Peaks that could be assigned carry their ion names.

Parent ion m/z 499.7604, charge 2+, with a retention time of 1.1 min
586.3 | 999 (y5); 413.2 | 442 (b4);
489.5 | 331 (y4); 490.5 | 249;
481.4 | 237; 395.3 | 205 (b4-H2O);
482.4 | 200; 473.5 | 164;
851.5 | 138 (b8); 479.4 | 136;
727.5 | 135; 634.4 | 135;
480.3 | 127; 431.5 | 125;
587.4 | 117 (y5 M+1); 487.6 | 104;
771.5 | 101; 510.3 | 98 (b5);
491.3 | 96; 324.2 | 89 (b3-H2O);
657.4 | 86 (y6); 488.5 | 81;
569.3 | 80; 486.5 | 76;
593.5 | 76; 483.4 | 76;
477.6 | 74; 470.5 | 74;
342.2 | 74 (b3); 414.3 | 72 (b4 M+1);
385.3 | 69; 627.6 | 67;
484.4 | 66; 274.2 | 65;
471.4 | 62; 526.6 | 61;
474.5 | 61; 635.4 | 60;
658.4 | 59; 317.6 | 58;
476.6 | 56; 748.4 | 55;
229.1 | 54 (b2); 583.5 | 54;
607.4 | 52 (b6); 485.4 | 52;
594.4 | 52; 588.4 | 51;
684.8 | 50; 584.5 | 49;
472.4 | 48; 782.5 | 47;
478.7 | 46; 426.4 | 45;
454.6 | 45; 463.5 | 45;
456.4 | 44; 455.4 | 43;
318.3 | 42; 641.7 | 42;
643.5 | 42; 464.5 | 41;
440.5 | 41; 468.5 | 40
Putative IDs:
#1 EVLAPPPFE | 0.99
PTMs: none
Chemical formula: C48H71N9O14
Error: -5.8 ppm
Backbone bonds with an ion: 6 of 8
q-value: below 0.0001
Observed mass: 997.506 Da

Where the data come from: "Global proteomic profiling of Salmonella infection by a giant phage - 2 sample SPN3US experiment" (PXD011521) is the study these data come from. Proteins were digested with trypsin. Instrument used: LTQ Orbitrap Velos. Low-resolution MS/MS; allow 0.5 m/z on fragment masses.